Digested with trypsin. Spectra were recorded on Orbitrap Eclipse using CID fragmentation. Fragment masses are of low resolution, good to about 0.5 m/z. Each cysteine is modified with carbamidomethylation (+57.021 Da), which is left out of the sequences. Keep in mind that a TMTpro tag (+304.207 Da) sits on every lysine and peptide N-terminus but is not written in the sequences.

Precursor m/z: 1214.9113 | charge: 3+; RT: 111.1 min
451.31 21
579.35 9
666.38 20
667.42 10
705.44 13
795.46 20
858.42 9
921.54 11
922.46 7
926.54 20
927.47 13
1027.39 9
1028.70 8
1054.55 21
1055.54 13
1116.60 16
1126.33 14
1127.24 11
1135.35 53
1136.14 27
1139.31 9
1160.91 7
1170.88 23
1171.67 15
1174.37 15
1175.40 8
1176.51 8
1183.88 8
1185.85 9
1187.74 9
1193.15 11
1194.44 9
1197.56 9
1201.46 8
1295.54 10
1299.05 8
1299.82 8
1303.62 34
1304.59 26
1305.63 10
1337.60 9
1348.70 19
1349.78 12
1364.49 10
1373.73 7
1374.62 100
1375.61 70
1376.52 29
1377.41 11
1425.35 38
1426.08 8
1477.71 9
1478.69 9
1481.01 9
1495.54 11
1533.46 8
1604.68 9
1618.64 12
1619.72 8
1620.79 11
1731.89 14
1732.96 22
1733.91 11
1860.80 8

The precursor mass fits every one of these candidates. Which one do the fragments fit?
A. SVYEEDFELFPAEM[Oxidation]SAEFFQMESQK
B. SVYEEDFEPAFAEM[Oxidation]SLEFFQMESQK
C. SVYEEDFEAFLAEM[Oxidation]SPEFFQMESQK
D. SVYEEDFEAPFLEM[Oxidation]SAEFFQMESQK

It's D: SVYEEDFEAPFLEM[Oxidation]SAEFFQMESQK.

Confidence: 99%
Fragment matches: 451.31 = y1, 579.35 = y2, 666.38 = y3, 667.42 = y3 isotope, 795.46 = y4, 926.54 = y5, 927.47 = y5 isotope, 1027.39 = b6, 1054.55 = y6, 1055.54 = y6 isotope, 1135.35 = y16++, 1170.88 = y17++, 1201.46 = y7, 1295.54 = b19++, 1299.82 = y19-H2O++, 1303.62 = b8, 1304.59 = b8 isotope, 1348.70 = y8, 1349.78 = y8 isotope, 1374.62 = b9, 1375.61 = b9 isotope, 1477.71 = y9, 1478.69 = y9 isotope, 1495.54 = y22++, 1731.89 = b12, 1860.80 = b13